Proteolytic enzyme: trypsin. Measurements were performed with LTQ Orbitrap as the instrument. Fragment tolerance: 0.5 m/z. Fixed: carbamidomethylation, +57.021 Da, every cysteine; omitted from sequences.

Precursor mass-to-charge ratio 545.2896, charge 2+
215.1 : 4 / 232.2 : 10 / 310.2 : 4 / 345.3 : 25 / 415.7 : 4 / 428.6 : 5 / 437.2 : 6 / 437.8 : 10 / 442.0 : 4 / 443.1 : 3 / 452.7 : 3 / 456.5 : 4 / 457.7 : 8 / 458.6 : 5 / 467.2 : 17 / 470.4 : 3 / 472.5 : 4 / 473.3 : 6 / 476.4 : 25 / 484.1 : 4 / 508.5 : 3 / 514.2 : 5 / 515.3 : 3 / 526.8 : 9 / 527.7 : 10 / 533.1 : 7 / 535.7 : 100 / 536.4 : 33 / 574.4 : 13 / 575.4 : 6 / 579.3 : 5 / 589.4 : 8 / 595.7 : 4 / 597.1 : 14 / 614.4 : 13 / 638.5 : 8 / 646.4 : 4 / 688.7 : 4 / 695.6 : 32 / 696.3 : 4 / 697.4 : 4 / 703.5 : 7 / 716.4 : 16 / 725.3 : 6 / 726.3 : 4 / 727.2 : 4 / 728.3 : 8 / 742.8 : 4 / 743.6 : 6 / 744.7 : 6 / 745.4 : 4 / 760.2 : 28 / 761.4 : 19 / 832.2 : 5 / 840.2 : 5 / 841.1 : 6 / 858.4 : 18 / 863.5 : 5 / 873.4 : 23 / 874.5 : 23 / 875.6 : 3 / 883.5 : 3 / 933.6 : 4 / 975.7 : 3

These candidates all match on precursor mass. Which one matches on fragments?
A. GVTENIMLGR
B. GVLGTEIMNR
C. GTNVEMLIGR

Choose A, GVTENIMLGR.

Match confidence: very high
Annotation: 232.2 -> y2, 345.3 -> y3, 476.4 -> y4, 589.4 -> y5, 703.5 -> y6, 933.6 -> y8, 467.2 -> y8 2+, 614.4 -> b6, 745.4 -> b7, 473.3 -> a5, 536.4 -> precursor-H2O 2+